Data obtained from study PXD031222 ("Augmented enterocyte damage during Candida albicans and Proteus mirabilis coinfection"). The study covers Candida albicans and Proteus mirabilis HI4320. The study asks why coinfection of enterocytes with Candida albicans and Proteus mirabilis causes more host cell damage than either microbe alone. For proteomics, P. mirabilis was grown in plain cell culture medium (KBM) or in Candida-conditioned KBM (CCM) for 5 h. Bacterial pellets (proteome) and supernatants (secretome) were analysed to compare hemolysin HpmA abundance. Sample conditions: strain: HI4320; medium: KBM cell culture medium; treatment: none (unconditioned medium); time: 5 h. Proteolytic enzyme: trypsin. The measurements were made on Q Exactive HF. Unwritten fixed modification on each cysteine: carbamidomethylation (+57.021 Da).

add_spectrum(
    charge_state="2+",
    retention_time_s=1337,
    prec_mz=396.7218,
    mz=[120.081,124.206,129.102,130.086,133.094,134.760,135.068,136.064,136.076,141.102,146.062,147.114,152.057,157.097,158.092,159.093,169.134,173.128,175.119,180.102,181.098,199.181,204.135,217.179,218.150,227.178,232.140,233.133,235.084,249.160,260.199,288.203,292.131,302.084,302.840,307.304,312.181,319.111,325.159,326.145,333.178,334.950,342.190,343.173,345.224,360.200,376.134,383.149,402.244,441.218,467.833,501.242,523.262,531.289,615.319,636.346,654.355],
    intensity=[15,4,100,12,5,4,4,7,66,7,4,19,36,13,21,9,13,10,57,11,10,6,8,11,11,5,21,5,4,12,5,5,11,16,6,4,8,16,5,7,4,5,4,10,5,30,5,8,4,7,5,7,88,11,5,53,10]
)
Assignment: GVIYQGR, near certain
Modifications: none; Precursor mass error: +0.1 ppm; Bond coverage: 5 of 6; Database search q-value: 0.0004; Order taken from the database: G1-V2
Assigned peaks: 129.102 is a2 | 136.076 is imm(Y) | 157.097 is b2 | 158.092 is y1-NH3 | 175.119 is y1 | 232.140 is y2 | 292.131 is internal-YQ | 342.190 is y3-H2O | 343.173 is y3-NH3 | 360.200 is y3 | 523.262 is y4 | 636.346 is y5